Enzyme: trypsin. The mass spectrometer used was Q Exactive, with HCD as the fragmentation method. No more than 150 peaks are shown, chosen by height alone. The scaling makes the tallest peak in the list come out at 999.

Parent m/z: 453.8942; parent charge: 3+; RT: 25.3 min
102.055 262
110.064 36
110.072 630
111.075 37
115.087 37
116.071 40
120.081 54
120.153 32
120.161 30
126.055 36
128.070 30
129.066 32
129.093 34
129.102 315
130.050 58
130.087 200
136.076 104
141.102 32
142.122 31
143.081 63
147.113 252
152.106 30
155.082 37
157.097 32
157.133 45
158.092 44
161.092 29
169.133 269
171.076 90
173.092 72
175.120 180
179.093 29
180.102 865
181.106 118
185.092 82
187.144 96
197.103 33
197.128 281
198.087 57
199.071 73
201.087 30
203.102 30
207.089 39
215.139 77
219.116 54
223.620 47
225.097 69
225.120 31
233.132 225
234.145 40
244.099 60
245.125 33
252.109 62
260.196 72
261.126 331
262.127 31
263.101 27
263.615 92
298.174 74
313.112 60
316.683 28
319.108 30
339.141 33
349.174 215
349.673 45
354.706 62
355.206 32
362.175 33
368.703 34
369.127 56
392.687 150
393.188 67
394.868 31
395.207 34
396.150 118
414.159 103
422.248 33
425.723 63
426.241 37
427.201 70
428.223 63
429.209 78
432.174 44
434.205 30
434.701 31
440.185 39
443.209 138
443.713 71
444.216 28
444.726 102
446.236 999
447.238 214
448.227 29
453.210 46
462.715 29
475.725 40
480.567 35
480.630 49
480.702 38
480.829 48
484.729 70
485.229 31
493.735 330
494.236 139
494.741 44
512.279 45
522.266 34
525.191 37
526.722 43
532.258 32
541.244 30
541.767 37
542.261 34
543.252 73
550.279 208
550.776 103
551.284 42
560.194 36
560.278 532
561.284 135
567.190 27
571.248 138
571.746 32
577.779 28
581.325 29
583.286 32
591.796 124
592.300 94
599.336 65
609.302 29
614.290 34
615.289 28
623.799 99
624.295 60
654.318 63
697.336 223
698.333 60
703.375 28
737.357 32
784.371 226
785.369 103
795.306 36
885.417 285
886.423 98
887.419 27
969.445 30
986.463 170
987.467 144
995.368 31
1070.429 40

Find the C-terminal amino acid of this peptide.
It is arginine (R).

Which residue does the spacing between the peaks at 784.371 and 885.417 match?
Between the peaks lies a gap of 101.046, matching threonine (T), for which the residue mass is 101.048.

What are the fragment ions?
446.236 y(4)
110.072 imm. H
560.278 y(5)
261.126 b(2)
493.735 y(9)^2+
885.417 y(8)
197.128 b(2)-CH4SO
784.371 y(7)
233.132 a(2)
697.336 y(6)
349.174 y(6)^2+
447.238 y(4) 13C
550.279 y(10)^2+
175.120 y(1)
986.463 y(9)
392.687 y(7)^2+
987.467 y(9) 13C
494.236 y(9)^2+ 13C
443.209 y(8)^2+
561.284 y(5) 13C
591.796 y(11)-CH4SO^2+
550.776 y(10)^2+ 13C
785.369 y(7) 13C
623.799 y(11)^2+
886.423 y(8) 13C
187.144 int(LT-CO)
592.300 y(11)-CH4SO^2+ 13C
185.092 int(PS)
429.209 y(4)-NH3
215.139 int(LT)
543.252 y(5)-NH3
443.713 y(8)^2+ 13C
484.729 y(9)-H2O^2+
225.097 int(SH)
393.188 y(7)^2+ 13C
599.336 b(6)-CH4SO
428.223 y(4)-H2O
252.109 int(HN)
698.333 y(6) 13C
624.295 y(11)^2+ 13C
223.620 y(4)^2+
349.673 y(6)^2+ 13C
158.092 y(1)-NH3
494.741 y(9)^2+ 13C2
207.089 int(SH-H2O)
440.185 int(TSHN)
541.767 y(10)-NH3^2+
111.075 imm. H 13C
542.261 y(5)-H2O
197.103 int(SH-CO)
339.141 int(SHN)
362.175 int(M(ox)LT)
245.125 y(2)-NH3
157.097 int(PS-CO)
485.229 y(9)-H2O^2+ 13C
434.701 y(8)-NH3^2+
262.127 b(2) 13C
969.445 y(9)-NH3
203.102 int(TT)
434.205 y(8)-H2O^2+
444.216 y(8)^2+ 13C2
887.419 y(8) 13C2

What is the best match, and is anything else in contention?
IM(ox)LTTSHNPSSR (confidence 99%)

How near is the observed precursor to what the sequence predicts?
The theoretical m/z is 453.8944, which gives an error of -0.4 ppm.

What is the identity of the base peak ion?
That peak, m/z 446.236, is y(4): the last 4 residues (PSSR), charge 1+.

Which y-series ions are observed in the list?
y1, y4, y5, y6, y7, y8, y9, y10 and y11.